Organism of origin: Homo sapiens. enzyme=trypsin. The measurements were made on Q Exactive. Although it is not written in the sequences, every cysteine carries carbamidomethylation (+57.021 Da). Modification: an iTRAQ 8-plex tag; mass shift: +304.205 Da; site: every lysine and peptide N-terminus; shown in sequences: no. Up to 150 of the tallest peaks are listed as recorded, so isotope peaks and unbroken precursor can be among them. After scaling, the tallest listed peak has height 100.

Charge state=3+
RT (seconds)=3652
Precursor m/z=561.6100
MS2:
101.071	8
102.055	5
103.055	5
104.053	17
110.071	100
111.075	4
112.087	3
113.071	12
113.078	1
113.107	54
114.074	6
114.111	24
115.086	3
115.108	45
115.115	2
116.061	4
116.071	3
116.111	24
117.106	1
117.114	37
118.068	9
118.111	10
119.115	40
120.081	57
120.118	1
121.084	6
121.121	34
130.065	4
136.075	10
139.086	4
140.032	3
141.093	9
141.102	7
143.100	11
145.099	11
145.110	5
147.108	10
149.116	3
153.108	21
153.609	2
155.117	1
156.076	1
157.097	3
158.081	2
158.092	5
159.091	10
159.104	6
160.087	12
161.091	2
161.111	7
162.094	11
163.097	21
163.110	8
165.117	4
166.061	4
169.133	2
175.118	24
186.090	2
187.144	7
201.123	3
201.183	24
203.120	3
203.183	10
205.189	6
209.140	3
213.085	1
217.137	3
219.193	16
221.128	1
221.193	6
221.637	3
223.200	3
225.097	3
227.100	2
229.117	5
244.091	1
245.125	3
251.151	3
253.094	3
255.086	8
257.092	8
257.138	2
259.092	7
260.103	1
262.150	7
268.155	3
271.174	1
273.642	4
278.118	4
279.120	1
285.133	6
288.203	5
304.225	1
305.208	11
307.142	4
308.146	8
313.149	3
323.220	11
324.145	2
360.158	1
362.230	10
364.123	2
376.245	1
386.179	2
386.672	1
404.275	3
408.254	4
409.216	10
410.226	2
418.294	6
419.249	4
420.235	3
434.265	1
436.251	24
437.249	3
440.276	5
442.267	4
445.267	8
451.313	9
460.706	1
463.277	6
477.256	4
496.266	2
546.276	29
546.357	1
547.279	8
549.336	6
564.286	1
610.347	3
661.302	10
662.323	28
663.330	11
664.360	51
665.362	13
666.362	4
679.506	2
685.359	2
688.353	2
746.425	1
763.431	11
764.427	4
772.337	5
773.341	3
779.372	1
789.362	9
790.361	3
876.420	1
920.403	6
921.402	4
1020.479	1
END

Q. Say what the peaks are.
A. imm Q = 101.071 | imm M = 104.053 | imm H = 110.071 | imm H 13C = 111.075 | imm R-NH3 = 112.087 | tag reporter = 113.107 | tag reporter = 114.111 | tag reporter = 115.108 | tag reporter = 115.115 | tag reporter = 116.111 | tag reporter = 117.106 | tag reporter = 117.114 | tag reporter = 118.111 | tag reporter = 119.115 | tag reporter = 120.118 | tag reporter = 121.121 | y(1)-NH3 = 158.092 | y(1) = 175.118 | y(2)-NH3 = 245.125 | y(2) = 262.150 | y(4)^2 = 273.642 | y(6)-H2O^2 = 386.179 | y(6)-NH3^2 = 386.672 | a(1) = 408.254 | y(3) = 409.216 | b(1) = 436.251 | y(7)^2 = 460.706 | y(4) = 546.276 | y(4) 13C = 547.279 | b(2) = 549.336 | y(5) = 661.302 | b(3) = 664.360 | b(3) 13C = 665.362 | b(3) 13C2 = 666.362 | b(4) = 763.431 | y(6)-NH3 = 772.337 | y(6)-NH3 13C = 773.341 | y(6) = 789.362 | y(6) 13C = 790.361 | y(7) = 920.403 | y(7) 13C = 921.402

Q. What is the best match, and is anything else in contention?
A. MLDVMQDHFSR
Posterior probability: 99%